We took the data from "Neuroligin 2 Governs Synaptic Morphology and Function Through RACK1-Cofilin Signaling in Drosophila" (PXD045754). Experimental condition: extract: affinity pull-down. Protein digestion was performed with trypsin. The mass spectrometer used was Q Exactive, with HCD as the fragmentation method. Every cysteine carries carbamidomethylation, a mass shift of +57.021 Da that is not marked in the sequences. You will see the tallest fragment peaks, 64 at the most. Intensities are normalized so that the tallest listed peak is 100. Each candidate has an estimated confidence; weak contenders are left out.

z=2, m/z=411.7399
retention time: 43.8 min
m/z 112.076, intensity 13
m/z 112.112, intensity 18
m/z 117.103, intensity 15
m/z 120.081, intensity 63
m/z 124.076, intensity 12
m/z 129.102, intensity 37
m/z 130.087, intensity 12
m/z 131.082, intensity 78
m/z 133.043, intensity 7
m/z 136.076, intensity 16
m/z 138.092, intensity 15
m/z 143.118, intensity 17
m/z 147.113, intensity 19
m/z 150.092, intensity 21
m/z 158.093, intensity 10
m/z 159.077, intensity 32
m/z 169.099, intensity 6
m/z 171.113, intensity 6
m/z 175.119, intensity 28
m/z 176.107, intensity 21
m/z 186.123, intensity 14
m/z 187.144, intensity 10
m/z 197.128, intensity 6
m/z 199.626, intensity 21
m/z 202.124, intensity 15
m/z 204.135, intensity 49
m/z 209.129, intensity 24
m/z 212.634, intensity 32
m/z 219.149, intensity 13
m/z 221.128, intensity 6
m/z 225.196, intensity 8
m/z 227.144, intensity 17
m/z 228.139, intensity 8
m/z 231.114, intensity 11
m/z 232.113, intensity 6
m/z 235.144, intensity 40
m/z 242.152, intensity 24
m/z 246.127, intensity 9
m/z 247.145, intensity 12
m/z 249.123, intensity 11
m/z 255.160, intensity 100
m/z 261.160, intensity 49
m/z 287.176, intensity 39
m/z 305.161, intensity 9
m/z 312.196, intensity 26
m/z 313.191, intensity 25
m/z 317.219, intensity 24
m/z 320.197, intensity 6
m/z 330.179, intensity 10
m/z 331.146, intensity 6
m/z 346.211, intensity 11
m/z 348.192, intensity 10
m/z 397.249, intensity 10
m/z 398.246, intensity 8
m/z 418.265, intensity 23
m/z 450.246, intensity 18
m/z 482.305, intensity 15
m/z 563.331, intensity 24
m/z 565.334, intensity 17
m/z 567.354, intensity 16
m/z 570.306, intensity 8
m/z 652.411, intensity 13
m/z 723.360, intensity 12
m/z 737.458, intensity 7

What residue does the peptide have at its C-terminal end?
Lysine, i.e. K.

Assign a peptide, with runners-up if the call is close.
{"SAVFTLGK": "99%"}

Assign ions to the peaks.
120.081 -> immonium F | 129.102 -> y1-H2O | 130.087 -> y1-NH3 | 131.082 -> a2 | 147.113 -> y1 | 159.077 -> b2 | 186.123 -> y2-H2O | 204.135 -> y2 | 317.219 -> y3 | 330.179 -> int. VFT-H2O | 348.192 -> int. VFT | 418.265 -> y4 | 565.334 -> y5

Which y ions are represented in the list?
y1, y2, y3, y4 and y5.

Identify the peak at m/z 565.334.
The annotation at m/z 565.334 is y5, which stands for the last 5 residues (FTLGK), charge 1+.

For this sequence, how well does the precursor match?
The deviation from the calculated m/z of 411.7396 is +0.7 ppm.